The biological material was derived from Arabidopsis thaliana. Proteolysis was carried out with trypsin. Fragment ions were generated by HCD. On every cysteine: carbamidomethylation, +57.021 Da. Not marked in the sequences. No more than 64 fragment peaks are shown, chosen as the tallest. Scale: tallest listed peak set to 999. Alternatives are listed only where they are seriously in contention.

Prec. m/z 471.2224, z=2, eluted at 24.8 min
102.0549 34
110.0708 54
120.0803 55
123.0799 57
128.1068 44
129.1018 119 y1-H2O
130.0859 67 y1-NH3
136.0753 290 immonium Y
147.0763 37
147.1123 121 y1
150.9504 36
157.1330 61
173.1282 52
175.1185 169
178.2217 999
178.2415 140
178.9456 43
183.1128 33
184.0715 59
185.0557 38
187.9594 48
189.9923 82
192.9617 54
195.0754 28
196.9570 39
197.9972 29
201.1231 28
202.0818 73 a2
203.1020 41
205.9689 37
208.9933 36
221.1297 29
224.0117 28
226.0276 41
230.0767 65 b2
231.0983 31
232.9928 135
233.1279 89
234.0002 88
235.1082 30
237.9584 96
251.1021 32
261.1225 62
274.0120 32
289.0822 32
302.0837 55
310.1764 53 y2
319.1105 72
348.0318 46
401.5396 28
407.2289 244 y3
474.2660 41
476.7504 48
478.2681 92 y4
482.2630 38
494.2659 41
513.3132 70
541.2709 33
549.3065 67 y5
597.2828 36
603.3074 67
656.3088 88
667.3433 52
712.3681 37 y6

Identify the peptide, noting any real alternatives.
NDYAAPYK (99%)

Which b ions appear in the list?
b2.

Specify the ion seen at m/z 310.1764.
m/z 310.1764 represents y2, namely the last 2 residues (YK), charge 1+.

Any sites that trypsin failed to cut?
Zero.